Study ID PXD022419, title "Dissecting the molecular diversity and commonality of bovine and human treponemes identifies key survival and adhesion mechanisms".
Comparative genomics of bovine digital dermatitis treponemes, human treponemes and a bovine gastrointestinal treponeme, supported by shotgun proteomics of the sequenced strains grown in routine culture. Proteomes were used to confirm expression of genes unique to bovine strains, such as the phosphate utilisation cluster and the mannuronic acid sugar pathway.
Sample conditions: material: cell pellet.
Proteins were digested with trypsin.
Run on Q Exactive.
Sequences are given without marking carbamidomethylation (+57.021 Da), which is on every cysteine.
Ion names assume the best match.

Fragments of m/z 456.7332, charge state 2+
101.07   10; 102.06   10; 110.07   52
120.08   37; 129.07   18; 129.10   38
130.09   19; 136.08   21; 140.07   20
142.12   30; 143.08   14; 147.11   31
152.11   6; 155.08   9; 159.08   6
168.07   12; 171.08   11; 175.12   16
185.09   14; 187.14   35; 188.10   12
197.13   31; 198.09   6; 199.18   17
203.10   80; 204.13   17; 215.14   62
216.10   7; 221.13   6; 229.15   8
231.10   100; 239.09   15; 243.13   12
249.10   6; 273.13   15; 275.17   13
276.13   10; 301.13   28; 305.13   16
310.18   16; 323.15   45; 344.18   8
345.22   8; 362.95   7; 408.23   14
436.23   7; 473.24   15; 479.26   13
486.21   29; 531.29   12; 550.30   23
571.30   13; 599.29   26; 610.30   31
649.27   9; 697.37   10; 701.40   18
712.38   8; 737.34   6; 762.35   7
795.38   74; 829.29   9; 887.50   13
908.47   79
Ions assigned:
y1 +K: 147.11
y2 +G: 204.13
y3 +A: 275.17
y5 +GF: 479.26
y6 +A: 550.30
y7 +F: 697.37
b2 +NT: 216.10
y1-H2O: 129.10
y1-NH3: 130.09
b2-H2O: 198.09
a2: 188.10
imm F: 120.08
Possible sequences: {"NTFAGFAGK": "90%"}
Formula: C42H61N11O12 | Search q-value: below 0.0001
Likely also present: ITEIIGQHYYK, 3+, precursor 455.58. Ions: b2 215.14, y2 310.18, b3 344.18, y3 473.24, y4 610.30, y6 795.38, y7 908.47